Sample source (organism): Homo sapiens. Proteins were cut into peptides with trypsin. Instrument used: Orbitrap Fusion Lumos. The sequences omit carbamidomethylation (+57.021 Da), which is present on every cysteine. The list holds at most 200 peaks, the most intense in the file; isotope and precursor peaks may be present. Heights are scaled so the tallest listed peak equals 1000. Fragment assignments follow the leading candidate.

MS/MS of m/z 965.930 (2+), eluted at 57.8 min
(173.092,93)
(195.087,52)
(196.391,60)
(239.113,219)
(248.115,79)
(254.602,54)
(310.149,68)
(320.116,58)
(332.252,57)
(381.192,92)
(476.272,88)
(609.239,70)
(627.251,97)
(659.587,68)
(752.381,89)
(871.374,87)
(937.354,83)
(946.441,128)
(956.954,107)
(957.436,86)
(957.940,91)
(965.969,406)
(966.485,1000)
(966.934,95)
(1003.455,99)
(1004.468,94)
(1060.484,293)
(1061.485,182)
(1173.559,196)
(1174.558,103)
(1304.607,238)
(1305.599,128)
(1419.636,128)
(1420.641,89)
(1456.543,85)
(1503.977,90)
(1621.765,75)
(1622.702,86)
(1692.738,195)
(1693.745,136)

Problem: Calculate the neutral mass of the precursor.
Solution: The calculation (m/z − 1.00728) × 2 returns 1929.845 Da.

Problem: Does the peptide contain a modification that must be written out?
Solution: Modifications to report: none.

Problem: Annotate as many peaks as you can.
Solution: 173.09 is internal TA, 239.11 is b2, 310.15 is b3, 381.19 is b4, 609.24 is b6-H2O, 627.25 is b6, 871.37 is b8, 946.44 is y8, 1003.46 is y9, 1060.48 is y10, 1061.49 is y10 isotope, 1173.56 is y11, 1174.56 is y11 isotope, 1304.61 is y12, 1305.60 is y12 isotope, 1419.64 is y13, 1420.64 is y13 isotope, 1692.74 is y16, 1693.75 is y16 isotope

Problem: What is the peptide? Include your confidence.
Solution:
1) HTAAMDMLGGPGIESQCR: very strong, 99%